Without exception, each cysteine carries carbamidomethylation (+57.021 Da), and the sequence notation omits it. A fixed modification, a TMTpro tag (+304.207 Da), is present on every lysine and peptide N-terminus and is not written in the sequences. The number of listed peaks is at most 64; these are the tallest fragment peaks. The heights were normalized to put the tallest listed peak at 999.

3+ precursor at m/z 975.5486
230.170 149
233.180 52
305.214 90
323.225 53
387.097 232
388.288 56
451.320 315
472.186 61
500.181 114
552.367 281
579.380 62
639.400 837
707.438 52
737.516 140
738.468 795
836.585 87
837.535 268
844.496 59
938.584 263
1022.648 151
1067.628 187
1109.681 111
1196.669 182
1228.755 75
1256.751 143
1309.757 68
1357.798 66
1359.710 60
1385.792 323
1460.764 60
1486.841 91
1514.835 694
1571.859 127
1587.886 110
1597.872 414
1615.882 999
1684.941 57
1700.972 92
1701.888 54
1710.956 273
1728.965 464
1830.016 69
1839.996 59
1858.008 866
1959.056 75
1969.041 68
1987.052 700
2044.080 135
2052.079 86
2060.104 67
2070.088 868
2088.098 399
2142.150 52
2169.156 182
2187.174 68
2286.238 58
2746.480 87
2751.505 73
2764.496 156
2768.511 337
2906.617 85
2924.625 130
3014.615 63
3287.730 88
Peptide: KVGESFEETLEETVVSTK
Assignment confidence: almost certain
Modified residues: only the fixed ones | Formula: C111[13C]21H217N23[15N]6O43 | Calculated monoisotopic mass: 2923.6212 Da | Backbone bonds with an ion: 16 of 17 | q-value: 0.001 | From protein: Alpha-internexin (Ina, P23565) | Position in protein: 470-487 | Organism: Rattus norvegicus | Neutral mass: 2923.624 Da
Ion assignments: [(451.320, "y1"), (552.367, "y2"), (639.400, "y3"), (738.468, "y4"), (837.535, "y5"), (938.584, "y6"), (1067.628, "y7"), (1196.669, "y8"), (1309.757, "y9"), (737.516, "b1"), (836.585, "b2"), (1022.648, "b4"), (1109.681, "b5"), (1256.751, "b6"), (1385.792, "b7"), (1514.835, "b8"), (1615.882, "b9"), (1728.965, "b10"), (1858.008, "b11"), (1987.052, "b12"), (2088.098, "b13"), (2187.174, "b14"), (2286.238, "b15"), (1597.872, "b9-H2O"), (1710.956, "b10-H2O"), (1839.996, "b11-H2O"), (1969.041, "b12-H2O"), (2070.088, "b13-H2O"), (2169.156, "b14-H2O"), (1228.755, "a6"), (1357.798, "a7"), (1486.841, "a8"), (1587.886, "a9"), (1700.972, "a10"), (1830.016, "a11"), (1959.056, "a12"), (2060.104, "a13"), (2924.625, "precursor"), (305.214, "cleaved tag")]

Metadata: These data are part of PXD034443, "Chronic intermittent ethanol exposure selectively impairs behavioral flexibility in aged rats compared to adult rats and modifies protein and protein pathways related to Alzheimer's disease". Derived from Rattus norvegicus. The sample: material: hippocampus; time: young adult (8 weeks old at start); tmt mix: ethanol gavage and water gavage rats; fraction: 22. The protease here was trypsin. Measured on Q Exactive HF.